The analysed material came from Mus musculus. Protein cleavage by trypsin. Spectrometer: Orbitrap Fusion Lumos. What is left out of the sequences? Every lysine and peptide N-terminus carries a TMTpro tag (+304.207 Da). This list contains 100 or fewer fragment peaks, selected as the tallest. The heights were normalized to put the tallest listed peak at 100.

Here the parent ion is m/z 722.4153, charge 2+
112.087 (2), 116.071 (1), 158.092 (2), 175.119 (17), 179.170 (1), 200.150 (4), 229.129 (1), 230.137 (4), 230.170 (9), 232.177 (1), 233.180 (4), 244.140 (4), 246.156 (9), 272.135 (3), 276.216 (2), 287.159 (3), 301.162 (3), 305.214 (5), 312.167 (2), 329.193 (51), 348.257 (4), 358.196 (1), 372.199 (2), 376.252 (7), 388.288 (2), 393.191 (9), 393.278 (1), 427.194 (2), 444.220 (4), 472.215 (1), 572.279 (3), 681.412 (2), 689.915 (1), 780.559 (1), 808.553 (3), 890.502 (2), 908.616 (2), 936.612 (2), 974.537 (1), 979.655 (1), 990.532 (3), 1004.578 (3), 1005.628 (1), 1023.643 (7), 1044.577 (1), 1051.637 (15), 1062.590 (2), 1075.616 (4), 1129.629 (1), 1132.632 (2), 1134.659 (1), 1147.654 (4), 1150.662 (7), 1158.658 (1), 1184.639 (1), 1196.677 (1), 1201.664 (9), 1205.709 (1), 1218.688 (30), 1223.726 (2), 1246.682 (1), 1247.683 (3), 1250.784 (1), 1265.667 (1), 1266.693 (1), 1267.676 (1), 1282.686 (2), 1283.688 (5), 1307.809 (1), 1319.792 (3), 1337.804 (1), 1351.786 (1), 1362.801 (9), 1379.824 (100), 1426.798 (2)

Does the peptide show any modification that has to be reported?
Reportable modification: yes; oxidation on M5.

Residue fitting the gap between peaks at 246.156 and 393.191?
The distance between the peaks is 147.035, which fits the residue mass of methionine (M) with oxidation, 147.035.

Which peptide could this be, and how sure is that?
* AKQDM[+15.9949]AR, probability 0.99

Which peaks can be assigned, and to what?
m/z 112.09: immonium R-NH3
m/z 158.09: y1-NH3
m/z 175.12: y1
m/z 229.13: y2-NH3
m/z 246.16: y2
m/z 305.21: whole tag
m/z 329.19: y3-CH4SO
m/z 348.26: a1
m/z 376.25: b1
m/z 393.19: y3
m/z 444.22: y4-CH4SO
m/z 572.28: y5-CH4SO
m/z 780.56: a2
m/z 808.55: b2
m/z 908.62: a3
m/z 936.61: b3
m/z 1004.58: y6-CH4SO
m/z 1023.64: a4
m/z 1051.64: b4
m/z 1205.71: b6-CH4SO

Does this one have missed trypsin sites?
missed=1; after K2.

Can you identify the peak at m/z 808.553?
m/z 808.553: b2, the first 2 residues (AK), charge 1+.

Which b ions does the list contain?
b1, b2, b3 and b4.